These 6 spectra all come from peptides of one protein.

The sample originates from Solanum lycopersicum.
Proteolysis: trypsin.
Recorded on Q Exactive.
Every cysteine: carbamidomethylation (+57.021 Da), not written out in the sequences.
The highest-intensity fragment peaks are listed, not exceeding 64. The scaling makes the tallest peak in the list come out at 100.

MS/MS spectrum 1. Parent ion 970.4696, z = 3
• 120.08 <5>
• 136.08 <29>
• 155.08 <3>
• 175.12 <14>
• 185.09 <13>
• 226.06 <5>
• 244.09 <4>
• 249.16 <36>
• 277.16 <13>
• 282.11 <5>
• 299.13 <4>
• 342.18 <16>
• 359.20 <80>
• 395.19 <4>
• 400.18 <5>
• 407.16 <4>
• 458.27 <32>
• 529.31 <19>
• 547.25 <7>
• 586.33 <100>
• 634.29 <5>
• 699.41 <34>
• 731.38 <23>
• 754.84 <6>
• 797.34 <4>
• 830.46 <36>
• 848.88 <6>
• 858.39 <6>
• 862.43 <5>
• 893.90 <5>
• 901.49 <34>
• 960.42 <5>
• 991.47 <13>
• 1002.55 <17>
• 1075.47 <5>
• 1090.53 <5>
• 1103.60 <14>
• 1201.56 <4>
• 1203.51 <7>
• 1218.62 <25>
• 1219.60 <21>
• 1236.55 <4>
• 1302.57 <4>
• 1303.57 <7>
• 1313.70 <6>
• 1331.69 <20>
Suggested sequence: YIPSNTFSYYDQVLDTTAMLGAVPSR (99%)
Fragment annotation:
imm(F): 120.08
imm(Y): 136.08
y1: 175.12
int(PS): 185.09
int(DQ): 244.09
a2: 249.16
b2: 277.16
int(PSN): 299.13
y3-NH3: 342.18
y3: 359.20
int(PSNT): 400.18
int(YDQ): 407.16
y4: 458.27
y5: 529.31
int(PSNTF): 547.25
y6: 586.33
int(PSNTFS): 634.29
y7: 699.41
y8: 830.46
y9: 901.49
y18-H2O^2: 991.47
y10: 1002.55
y11: 1103.60
y12: 1218.62
b10: 1236.55
y13-H2O: 1313.70
y13: 1331.69

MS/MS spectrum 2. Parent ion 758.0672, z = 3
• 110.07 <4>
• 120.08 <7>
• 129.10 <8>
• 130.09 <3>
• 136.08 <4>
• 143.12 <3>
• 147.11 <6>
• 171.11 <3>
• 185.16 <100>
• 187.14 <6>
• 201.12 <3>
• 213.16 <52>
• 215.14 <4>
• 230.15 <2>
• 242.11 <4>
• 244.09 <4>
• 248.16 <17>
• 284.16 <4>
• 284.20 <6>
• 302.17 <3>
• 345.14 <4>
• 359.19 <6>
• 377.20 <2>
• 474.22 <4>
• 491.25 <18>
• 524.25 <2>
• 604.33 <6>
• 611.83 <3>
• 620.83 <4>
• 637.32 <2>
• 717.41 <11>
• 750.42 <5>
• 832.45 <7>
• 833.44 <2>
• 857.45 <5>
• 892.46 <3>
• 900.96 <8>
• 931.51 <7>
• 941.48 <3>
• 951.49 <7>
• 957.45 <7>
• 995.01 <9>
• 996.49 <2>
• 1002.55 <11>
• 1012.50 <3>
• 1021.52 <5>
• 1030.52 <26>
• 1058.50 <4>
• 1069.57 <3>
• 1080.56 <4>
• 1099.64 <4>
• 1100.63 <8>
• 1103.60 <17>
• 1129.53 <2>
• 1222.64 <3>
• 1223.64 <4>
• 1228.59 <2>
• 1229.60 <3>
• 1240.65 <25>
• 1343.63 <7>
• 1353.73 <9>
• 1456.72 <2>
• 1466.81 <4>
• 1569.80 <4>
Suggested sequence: LVASTSCSLLHTAVDLINETK (99%)
Fragment annotation:
imm(H): 110.07
y1-H2O: 129.10
y1-NH3: 130.09
int(VA-CO): 143.12
y1: 147.11
int(VA): 171.11
a2: 185.16
int(SL): 201.12
b2: 213.16
y2-H2O: 230.15
int(NE): 244.09
y2: 248.16
b3: 284.20
int(NET): 345.14
y3-H2O: 359.19
y3: 377.20
y4-NH3: 474.22
y4: 491.25
y5: 604.33
y11-H2O^2: 611.83
y11^2: 620.83
y6: 717.41
y7: 832.45
y15^2: 857.45
y16^2: 900.96
y8: 931.51
y17^2: 951.49
y18^2: 995.01
y9: 1002.55
y19-H2O^2: 1021.52
y19^2: 1030.52
y10: 1103.60
y11-H2O: 1222.64
y11-H2O M+1: 1223.64
y11: 1240.65
y12: 1353.73
y13: 1466.81

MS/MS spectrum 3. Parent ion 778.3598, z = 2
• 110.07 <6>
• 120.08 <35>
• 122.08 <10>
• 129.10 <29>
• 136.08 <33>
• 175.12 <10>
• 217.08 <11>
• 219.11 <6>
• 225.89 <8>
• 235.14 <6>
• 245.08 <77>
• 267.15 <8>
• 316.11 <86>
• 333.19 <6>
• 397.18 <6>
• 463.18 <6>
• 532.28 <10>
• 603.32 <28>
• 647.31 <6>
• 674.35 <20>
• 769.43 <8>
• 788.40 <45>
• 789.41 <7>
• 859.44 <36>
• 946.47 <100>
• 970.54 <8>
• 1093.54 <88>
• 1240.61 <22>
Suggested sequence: DEAFFSANAAAQASR (99%)
Fragment annotation:
imm(F): 120.08
y1: 175.12
a2: 217.08
int(AF): 219.11
b2: 245.08
b3: 316.11
y3: 333.19
b4: 463.18
y5: 532.28
y6: 603.32
y7: 674.35
y8: 788.40
y9: 859.44
y10: 946.47
y11: 1093.54
y12: 1240.61

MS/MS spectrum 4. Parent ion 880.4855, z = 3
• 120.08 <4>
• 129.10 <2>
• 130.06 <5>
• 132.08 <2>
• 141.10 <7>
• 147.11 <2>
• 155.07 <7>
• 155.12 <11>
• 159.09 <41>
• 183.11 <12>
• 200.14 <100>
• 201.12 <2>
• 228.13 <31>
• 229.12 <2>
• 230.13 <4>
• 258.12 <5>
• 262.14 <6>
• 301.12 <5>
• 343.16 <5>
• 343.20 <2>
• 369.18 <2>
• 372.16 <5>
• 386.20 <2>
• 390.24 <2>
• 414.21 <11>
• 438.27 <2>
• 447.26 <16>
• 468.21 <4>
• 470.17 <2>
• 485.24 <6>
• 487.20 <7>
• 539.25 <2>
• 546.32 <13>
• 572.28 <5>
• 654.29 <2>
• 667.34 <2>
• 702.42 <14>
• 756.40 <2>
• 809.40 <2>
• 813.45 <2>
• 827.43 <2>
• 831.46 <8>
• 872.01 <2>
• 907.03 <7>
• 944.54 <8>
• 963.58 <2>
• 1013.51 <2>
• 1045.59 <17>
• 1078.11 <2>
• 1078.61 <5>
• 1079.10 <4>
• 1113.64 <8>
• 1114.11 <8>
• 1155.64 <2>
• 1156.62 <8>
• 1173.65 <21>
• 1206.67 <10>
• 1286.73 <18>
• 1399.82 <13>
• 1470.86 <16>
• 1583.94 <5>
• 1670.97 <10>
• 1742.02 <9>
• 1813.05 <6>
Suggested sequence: NIWANDLAASLALLQTLEGVVGKDK (99%)
Fragment annotation:
y1-H2O: 129.10
y1: 147.11
imm(W): 159.09
int(SL-H2O): 183.11
a2: 200.14
int(SL): 201.12
b2: 228.13
int(DL): 229.12
int(WA-CO): 230.13
int(WA): 258.12
y2: 262.14
int(AND): 301.12
int(NDL): 343.16
y7-NH3^2: 343.20
int(WAN): 372.16
y3: 390.24
y4: 447.26
b4: 485.24
int(WAND): 487.20
y5: 546.32
y7: 702.42
b7-H2O: 809.40
y8-H2O: 813.45
y8: 831.46
y18^2: 907.03
y9: 944.54
y19^2: 963.58
y10: 1045.59
y21^2: 1078.11
y21^2 M+1: 1078.61
y22^2: 1113.64
y11-H2O: 1155.64
y11-NH3: 1156.62
y11: 1173.65
y23^2: 1206.67
y12: 1286.73
y13: 1399.82
y14: 1470.86
y15: 1583.94
y16: 1670.97
y17: 1742.02
y18: 1813.05

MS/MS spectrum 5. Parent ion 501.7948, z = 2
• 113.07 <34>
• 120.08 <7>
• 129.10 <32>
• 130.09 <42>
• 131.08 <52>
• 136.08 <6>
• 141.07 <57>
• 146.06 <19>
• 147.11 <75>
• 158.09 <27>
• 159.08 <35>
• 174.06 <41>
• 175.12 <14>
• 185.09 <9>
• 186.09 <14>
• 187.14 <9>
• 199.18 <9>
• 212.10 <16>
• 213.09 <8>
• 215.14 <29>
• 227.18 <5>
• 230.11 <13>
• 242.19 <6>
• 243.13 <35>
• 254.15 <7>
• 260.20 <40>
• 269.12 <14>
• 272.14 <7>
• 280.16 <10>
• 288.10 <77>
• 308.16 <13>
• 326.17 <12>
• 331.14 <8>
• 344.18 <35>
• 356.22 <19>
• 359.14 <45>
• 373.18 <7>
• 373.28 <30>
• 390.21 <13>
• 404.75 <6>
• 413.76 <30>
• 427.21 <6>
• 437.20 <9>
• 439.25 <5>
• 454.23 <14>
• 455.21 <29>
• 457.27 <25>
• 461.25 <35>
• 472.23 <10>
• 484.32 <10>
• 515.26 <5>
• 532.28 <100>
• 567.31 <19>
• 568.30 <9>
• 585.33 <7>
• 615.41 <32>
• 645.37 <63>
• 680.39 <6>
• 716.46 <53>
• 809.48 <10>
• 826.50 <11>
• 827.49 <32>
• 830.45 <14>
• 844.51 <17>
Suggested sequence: GTQTLELIK (99%)
Fragment annotation:
y1-H2O: 129.10
y1-NH3: 130.09
a2: 131.08
b2-H2O: 141.07
y1: 147.11
b2: 159.08
y2-H2O: 242.19
y2: 260.20
b3-H2O: 269.12
int(TLE-H2O): 326.17
int(TLE): 344.18
int(LEL): 356.22
y3: 373.28
y7-H2O^2: 413.76
int(TLEL): 457.27
y5: 615.41
y6: 716.46
y7-H2O: 826.50
y7-NH3: 827.49
y7: 844.51

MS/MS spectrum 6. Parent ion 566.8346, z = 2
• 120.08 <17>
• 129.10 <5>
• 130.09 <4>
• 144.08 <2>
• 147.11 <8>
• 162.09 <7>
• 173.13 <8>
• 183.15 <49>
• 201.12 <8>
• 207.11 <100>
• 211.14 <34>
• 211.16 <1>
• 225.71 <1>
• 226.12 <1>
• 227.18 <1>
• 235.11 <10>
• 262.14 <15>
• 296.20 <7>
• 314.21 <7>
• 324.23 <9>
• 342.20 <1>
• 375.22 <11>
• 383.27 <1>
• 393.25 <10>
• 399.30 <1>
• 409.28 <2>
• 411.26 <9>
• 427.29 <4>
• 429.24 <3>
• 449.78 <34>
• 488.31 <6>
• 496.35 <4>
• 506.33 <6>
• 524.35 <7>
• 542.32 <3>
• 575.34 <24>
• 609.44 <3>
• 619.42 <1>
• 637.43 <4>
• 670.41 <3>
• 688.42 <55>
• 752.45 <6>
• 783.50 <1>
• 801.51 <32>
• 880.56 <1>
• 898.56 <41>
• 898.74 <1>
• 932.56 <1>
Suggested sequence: SFPLLSLLDK (99%)
Fragment annotation:
imm(F): 120.08
y1-H2O: 129.10
y1-NH3: 130.09
y1: 147.11
int(LS-CO): 173.13
int(PL-CO): 183.15
int(LS): 201.12
a2: 207.11
int(PL): 211.14
int(LL): 227.18
b2: 235.11
y2: 262.14
int(LLS-H2O): 296.20
int(LLS): 314.21
int(PLL): 324.23
int(LLD): 342.20
y3: 375.22
int(PLLS): 411.26
int(LLSL): 427.29
int(SLLD): 429.24
y8^2: 449.78
y4: 488.31
int(PLLSL): 524.35
y5: 575.34
int(PLLSLL): 637.43
y6-H2O: 670.41
y6: 688.42
y7-H2O: 783.50
y7: 801.51
y8: 898.56

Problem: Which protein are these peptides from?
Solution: 5-methyltetrahydropteroyltriglutamate--homocysteine S-methyltransferase (ER69, A0A3Q7ILD3).

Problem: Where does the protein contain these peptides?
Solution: YIPSNTFSYYDQVLDTTAMLGAVPSR (56-81), SFPLLSLLDK (174-183), GTQTLELIK (271-279), NIWANDLAASLALLQTLEGVVGKDK (297-321), LVASTSCSLLHTAVDLINETK (322-342), DEAFFSANAAAQASR (373-387).

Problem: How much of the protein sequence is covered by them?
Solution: 106 of 765 amino acid residues (14%).